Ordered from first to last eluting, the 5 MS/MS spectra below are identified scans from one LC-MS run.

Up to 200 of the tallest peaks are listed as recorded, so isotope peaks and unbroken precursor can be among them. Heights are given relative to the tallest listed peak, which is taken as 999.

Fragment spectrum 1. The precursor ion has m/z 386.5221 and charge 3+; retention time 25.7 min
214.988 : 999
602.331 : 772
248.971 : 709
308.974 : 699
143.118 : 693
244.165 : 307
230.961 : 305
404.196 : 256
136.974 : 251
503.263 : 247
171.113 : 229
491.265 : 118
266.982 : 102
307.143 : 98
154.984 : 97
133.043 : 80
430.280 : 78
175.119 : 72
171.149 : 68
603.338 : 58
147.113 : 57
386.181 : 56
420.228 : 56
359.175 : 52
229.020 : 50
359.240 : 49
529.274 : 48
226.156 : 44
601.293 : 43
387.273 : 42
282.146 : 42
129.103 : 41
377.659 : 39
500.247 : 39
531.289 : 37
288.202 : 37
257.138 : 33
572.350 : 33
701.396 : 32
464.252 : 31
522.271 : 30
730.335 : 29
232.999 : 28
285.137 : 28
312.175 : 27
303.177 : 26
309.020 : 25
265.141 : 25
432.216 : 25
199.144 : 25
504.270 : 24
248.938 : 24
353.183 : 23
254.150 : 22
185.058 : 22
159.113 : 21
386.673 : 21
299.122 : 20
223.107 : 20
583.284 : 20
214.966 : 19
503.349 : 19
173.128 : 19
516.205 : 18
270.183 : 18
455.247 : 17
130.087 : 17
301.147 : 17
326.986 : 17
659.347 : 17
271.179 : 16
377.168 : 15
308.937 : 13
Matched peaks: y1 (175.12) | y3 (303.18) | y4 (432.22) | y5 (529.27) | y5 2+ (265.14) | y8 2+ (464.25) | b4 (516.21) | y8-H2O 2+ (455.25)
Candidate sequences:
* DDERIPEGAR 90%
Intensity explained: 3%
Likely also present: LRDDTEAAIR/3 at m/z 387.21, with y2 (288.20) | y3 (359.24) | y4 (430.28) | b4 (500.25) | b5 (601.29) | b6 (730.34)

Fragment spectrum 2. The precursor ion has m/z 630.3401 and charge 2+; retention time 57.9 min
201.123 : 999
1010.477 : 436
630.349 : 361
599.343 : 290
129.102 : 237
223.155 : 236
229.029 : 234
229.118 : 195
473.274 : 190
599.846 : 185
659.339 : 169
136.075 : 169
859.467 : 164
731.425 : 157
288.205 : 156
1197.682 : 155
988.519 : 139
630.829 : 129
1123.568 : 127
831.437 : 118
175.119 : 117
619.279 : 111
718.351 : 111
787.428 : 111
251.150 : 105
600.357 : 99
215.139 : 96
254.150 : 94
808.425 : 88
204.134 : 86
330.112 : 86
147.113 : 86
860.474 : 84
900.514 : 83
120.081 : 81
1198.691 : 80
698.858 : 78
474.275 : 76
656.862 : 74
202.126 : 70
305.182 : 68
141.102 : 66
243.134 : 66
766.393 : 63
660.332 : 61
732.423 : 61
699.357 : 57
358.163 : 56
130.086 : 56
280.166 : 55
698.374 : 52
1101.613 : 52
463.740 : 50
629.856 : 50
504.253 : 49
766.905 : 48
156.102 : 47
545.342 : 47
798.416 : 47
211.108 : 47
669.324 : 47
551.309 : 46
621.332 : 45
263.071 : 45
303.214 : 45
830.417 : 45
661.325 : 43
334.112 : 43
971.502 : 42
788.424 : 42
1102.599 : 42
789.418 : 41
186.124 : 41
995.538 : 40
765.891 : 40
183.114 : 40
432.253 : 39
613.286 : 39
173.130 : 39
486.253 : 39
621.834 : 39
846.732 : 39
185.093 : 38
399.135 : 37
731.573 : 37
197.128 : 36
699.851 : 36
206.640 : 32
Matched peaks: y1 (175.12) | y2 (303.21) | y3 (432.25) | y4 (545.34) | y5 (731.43) | y6 (859.47) | y7 (988.52) | y8 (1101.61) | y8 2+ (551.31) | y7-NH3 (971.50) | y7-NH3 2+ (486.25) | b3-H2O (254.15) | prec-H2O 2+ (621.33) | prec-H2O 2+ isotope (621.83) | y5 isotope (732.42) | y6 isotope (860.47)
Candidate sequences:
* GTLEQWIEKR 90%
Intensity explained: 14%
Likely also present: DIEAM[Oxidation]DPSILKGEPATGK/3 at m/z 629.98, with y1 (147.11) | y2 (204.13) | b2 (229.12) | y3 (305.18) | b3 (358.16) | y5 (473.27) | y7 (659.34) | y8 (787.43) | y9 (900.51) | y12 (1197.68)

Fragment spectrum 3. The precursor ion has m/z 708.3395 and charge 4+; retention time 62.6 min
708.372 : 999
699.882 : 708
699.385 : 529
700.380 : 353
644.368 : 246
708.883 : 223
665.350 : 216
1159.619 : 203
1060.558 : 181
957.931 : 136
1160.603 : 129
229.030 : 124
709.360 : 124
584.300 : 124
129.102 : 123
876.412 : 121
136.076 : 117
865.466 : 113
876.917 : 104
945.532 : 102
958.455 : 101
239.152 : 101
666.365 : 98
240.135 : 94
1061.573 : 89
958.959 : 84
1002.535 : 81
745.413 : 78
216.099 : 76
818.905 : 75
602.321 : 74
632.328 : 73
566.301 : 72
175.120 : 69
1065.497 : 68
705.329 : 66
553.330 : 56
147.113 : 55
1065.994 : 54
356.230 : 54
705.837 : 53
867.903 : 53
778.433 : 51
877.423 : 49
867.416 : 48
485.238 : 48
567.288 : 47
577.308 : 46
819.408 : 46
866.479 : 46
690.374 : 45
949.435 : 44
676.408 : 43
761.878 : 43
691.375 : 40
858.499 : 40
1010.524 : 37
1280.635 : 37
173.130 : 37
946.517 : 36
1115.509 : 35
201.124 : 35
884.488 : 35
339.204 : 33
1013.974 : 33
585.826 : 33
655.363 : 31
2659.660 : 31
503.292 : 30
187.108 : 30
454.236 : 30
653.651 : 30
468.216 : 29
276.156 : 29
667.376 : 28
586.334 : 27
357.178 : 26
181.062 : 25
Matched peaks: y1 (175.12) | y5 (665.35) | y6 (778.43) | y7 (865.47) | y8 (1002.54) | y10 (1280.64) | y11 2+ (705.33) | y12 2+ (761.88) | y13 2+ (818.91) | y14 2+ (876.41) | y15 2+ (957.93) | y17 2+ (1065.50) | b2 (216.10) | b6 (602.32) | y14-H2O 2+ (867.42) | y14-NH3 2+ (867.90) | y15-NH3 2+ (949.44) | b5-H2O (485.24) | b6-H2O (584.30) | int LPQ (339.20) | int NLE (357.18) | Y immonium (136.08) | y13 2+ isotope (819.41) | y14 2+ isotope (876.92) | y14 2+ 2nd isotope (877.42) | y17 2+ isotope (1065.99)
Candidate sequences:
* QSSVTVVSQYDNLEDYHSLPQHQR 99%
Intensity explained: 25%

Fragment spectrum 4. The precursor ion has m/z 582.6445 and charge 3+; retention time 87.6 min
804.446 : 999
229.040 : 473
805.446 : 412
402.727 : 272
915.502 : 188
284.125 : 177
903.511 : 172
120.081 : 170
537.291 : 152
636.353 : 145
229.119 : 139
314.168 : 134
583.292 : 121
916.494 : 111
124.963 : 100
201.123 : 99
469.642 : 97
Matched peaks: y5 (537.29) | y6 (636.35) | y8 (804.45) | y8 2+ (402.73) | y9 (903.51) | b3-H2O (284.13) | int DL-CO (201.12) | int DL (229.12) | int LAE (314.17) | y8 isotope (805.45)
Candidate sequences:
* DSVDLAELVPAVGAHPR 90%
Intensity explained: 68%

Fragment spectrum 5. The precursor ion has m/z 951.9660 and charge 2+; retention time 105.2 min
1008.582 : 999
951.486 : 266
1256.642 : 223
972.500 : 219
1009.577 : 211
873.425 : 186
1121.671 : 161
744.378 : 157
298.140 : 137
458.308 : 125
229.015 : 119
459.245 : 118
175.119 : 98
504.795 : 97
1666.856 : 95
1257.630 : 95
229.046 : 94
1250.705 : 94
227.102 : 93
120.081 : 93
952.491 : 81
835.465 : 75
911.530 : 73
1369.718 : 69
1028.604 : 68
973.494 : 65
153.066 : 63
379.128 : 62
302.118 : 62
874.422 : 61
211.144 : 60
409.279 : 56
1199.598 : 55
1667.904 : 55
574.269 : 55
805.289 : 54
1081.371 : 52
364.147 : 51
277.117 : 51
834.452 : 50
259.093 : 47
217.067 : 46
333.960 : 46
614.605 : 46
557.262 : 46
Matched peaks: y1 (175.12) | y4 (458.31) | y9 (911.53) | y10 (1008.58) | y10 2+ (504.80) | y11 (1121.67) | y12 (1250.71) | b2 (259.09) | int LP (211.14) | int FE (277.12) | int SFE (364.15) | F immonium (120.08) | y10 isotope (1009.58)
Candidate sequences:
* EEC[Carbamidomethyl]SFELPPGALDGLLR 90%
Intensity explained: 42%

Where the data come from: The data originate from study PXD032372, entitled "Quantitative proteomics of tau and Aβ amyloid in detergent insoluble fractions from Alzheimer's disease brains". Sample: Homo sapiens. The sample: material: frontal cortex; clinical group: Alzheimer's disease. Protein digestion was performed with trypsin. Tandem mass spectra were obtained on Orbitrap Eclipse by means of HCD fragmentation.